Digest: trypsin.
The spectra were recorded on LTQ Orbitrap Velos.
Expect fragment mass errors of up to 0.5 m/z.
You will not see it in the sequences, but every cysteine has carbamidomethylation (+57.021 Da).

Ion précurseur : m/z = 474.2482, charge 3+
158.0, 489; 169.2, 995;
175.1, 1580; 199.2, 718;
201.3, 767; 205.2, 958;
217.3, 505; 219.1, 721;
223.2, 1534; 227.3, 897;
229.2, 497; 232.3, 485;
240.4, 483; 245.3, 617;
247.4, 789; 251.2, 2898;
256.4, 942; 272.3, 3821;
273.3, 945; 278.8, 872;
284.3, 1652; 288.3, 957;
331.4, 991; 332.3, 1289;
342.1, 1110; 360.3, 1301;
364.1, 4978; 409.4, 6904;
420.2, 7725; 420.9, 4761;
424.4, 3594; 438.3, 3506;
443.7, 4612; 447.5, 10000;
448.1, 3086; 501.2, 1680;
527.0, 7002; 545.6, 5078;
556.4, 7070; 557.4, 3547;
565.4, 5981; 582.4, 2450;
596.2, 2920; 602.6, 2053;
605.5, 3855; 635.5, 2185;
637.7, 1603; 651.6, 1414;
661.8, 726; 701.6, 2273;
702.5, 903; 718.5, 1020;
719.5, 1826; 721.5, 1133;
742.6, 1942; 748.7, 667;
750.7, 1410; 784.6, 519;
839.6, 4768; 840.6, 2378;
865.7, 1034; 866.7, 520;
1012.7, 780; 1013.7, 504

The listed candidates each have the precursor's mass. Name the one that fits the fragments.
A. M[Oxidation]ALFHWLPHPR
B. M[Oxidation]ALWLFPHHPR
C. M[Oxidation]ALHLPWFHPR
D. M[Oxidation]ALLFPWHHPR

C

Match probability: 0.99
Assignments:
175.1,y1
201.3,b2-H2O
205.2,y3^2
219.1,b2
272.3,y2
278.8,y4^2
331.4,b6-H2O^2
332.3,b3
364.1,y8^3
409.4,y3
420.2,y6^2
424.4,b7-H2O^2
545.6,y8^2
556.4,y4
582.4,b5
637.7,y10^2
742.6,y5
839.6,y6
840.6,y6 iso1
865.7,b7
866.7,b7 iso1
1012.7,b8
1013.7,b8 iso1